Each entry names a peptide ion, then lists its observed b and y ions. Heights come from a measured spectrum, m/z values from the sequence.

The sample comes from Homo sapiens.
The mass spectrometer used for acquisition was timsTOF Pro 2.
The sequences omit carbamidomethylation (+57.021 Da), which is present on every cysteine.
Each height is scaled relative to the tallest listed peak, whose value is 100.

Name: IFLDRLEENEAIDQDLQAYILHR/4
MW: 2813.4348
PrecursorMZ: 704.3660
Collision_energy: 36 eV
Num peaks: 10
312.178 100 y2
630.317 57 b10^2
686.354 84 y11^2
701.409 39 y5
772.446 81 y6
900.505 52 y7
1013.589 23 y8
1128.616 22 y9
1330.664 55 b11
1371.702 52 y11

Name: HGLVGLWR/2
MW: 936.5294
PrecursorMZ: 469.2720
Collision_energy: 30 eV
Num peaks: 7
361.198 79 y2
464.262 78 b5
531.304 52 y4
630.372 100 y5
743.456 72 y6
763.425 68 b7
800.478 60 y7

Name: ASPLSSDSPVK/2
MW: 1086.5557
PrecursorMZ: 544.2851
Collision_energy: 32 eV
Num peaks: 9
430.266 50 y4
456.245 62 b5
545.293 88 y5
632.325 50 y6
658.304 43 b7
719.357 100 y7
832.441 34 y8
929.494 38 y9
1016.526 25 y10

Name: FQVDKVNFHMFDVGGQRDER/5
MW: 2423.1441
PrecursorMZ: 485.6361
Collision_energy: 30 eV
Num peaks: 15
304.162 87 y2
409.199 71 y7^2
458.733 56 y8^2
516.247 46 y9^2
558.285 59 b9^2
589.781 60 y10^2
655.301 58 y11^2
697.340 38 b11^2
723.831 62 y12^2
760.370 15 y6
797.365 29 y13^2
854.386 69 y14^2
903.921 100 y15^2
916.460 7 y8
978.504 38 b8

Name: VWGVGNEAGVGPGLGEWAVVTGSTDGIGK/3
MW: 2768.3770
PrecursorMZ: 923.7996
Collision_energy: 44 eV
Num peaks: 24
317.218 36 y3
343.176 70 b3
374.240 48 y4
442.245 61 b4
489.267 51 y5
499.266 41 b5
590.314 52 y6
677.346 50 y7
734.368 46 y8
742.352 80 b7
813.389 91 b8
835.416 72 y9
870.410 45 b9
872.449 55 y18^2
934.484 100 y10
969.479 45 b10
1026.500 25 b11
1033.552 15 y11
1104.589 32 y12
1290.669 85 y13
1293.659 20 b14
1350.680 36 b15
1419.711 50 y14
1479.723 45 b16

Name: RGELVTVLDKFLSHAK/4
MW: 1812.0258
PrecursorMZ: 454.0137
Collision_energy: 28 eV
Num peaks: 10
343.172 76 b3
442.241 76 y4
456.257 55 b4
529.803 57 y9^2
555.325 64 y5
556.327 65 b10^2
656.373 100 b6
702.393 56 y6
945.515 96 y8
1058.599 56 y9

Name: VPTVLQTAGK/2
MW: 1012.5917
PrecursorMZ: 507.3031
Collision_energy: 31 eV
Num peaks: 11
275.171 36 y3
298.176 89 b3
376.219 45 y4
504.278 100 y5
510.329 81 b5
617.362 93 y6
638.387 64 b6
716.430 84 y7
810.472 56 b8
817.478 70 y8
914.531 38 y9

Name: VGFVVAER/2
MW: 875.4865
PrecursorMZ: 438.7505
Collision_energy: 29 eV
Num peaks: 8
304.162 50 y2
304.166 26 b3
375.199 58 y3
474.267 82 y4
573.336 62 y5
573.340 46 b6
720.404 29 y6
777.425 100 y7

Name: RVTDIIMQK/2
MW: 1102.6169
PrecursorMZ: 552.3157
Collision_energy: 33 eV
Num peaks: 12
256.177 14 b2
275.171 29 y2
357.224 43 b3
406.212 35 y3
472.251 46 b4
519.296 64 y4
585.336 100 b5
632.380 36 y5
698.420 99 b6
747.407 21 y6
829.460 49 b7
957.519 44 b8